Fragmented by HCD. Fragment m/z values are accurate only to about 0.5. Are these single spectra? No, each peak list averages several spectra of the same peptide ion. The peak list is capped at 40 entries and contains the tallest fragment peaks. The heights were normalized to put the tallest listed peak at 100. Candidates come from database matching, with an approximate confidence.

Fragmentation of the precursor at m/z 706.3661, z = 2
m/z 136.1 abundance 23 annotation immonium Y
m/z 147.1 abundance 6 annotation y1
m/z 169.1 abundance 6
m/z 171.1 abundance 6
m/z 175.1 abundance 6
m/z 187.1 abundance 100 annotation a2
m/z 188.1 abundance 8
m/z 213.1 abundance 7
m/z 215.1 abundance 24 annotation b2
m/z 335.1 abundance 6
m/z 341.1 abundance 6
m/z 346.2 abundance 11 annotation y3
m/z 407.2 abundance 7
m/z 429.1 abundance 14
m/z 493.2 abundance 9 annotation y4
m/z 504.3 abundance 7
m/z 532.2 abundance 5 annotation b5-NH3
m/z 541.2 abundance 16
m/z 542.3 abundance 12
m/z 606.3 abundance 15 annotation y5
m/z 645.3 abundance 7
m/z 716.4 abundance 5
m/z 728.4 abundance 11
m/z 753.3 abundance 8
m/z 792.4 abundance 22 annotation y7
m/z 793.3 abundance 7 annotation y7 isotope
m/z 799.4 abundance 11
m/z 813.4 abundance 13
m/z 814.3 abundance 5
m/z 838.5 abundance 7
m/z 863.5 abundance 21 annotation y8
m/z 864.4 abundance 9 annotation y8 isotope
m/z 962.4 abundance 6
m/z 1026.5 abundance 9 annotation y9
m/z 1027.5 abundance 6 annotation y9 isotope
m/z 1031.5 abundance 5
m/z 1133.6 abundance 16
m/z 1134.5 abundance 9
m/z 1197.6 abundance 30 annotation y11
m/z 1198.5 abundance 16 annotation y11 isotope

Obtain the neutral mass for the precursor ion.
1410.718 Da, found by subtracting 1.00728 from the m/z and multiplying the difference by 2.

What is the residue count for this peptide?
13 residues long.

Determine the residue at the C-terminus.
Lysine, i.e. K.

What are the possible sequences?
{"TIGNYASVLM(+15.99)AQK": 0.99}

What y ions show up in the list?
y1, y3, y4, y5, y7, y8, y9 and y11.

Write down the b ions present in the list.
b2.

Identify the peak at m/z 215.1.
The identity of the m/z 215.1 peak is b2: the first 2 residues (TI), charge 1+.

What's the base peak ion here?
m/z 187.1 is labelled a2, which refers to the first 2 residues (TI), charge 1+, minus CO.